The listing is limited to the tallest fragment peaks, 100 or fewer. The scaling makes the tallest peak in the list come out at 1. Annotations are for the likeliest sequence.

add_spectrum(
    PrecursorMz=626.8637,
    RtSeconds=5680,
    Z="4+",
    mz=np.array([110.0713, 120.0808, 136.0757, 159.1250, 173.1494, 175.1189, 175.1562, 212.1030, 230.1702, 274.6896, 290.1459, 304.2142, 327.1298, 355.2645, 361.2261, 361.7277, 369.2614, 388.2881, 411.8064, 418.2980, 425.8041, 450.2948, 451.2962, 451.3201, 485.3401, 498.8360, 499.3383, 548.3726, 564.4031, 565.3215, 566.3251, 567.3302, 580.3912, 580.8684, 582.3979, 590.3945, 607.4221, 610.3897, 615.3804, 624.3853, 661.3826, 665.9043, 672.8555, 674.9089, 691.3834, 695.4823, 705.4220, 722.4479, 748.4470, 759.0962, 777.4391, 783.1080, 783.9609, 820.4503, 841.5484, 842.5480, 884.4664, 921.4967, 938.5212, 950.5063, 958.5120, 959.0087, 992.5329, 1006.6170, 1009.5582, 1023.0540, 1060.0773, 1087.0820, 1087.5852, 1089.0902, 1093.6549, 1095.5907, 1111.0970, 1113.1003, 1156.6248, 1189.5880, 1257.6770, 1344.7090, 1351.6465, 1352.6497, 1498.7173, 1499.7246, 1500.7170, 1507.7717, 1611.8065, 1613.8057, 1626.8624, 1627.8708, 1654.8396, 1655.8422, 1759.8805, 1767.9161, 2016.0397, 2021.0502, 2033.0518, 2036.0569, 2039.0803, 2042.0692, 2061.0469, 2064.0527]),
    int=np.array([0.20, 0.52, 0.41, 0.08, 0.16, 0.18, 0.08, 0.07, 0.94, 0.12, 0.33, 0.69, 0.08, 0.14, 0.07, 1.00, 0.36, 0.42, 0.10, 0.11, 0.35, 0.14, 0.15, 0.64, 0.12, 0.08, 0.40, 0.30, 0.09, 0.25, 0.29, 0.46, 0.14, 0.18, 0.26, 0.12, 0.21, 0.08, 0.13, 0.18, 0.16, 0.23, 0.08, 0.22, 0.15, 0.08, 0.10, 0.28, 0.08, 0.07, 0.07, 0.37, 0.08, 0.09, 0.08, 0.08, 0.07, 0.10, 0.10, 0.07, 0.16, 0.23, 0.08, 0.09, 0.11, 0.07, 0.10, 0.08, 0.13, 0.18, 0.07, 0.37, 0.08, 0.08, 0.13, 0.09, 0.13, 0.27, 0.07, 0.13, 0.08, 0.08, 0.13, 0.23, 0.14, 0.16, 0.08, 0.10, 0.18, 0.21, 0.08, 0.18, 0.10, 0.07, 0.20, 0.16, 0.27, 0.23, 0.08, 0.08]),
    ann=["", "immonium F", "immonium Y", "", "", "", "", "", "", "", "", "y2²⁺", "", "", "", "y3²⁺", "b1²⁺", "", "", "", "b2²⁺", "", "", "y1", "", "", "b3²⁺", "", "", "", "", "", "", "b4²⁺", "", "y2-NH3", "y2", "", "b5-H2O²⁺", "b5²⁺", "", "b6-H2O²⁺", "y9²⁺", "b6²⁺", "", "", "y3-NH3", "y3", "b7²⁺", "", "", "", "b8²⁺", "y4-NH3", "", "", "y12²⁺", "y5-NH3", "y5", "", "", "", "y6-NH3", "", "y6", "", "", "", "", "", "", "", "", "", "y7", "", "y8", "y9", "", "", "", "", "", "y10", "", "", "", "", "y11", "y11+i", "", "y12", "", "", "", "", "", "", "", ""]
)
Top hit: [TMTpro]-K[TMTpro]LFYSTFATDDRK[TMTpro]
Probability correct: 99%
PTMs: a TMTpro tag on the N-terminus, a TMTpro tag on K1 and a TMTpro tag on K13 | Calculated monoisotopic mass: 2503.4256 Da | Precursor mass error: +0.0 ppm | Share of listed intensity explained: 43% | Bonds covered: 11 of 12 | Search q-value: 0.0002 | Protein: Enoyl-CoA hydratase, mitochondrial (ECHS1, P30084) | Location: 261-273 | Protein's organism: Homo sapiens | Measured neutral mass: 2503.426 Da | Residues the ladder does not order: T9-D10

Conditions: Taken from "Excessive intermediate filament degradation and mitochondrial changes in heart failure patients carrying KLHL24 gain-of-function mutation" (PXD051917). Sample: Homo sapiens. Cardiomyocytes were lysed in SDS, reduced, alkylated, digested with trypsin, labelled with TMTpro, pooled and split into 20 high-pH fractions. FFPE heart tissue was digested label-free. Both were run on nanoLC C18 with Orbitrap Exploris 480 DDA. The digestion used trypsin. Measured on Orbitrap Exploris 480 (HCD).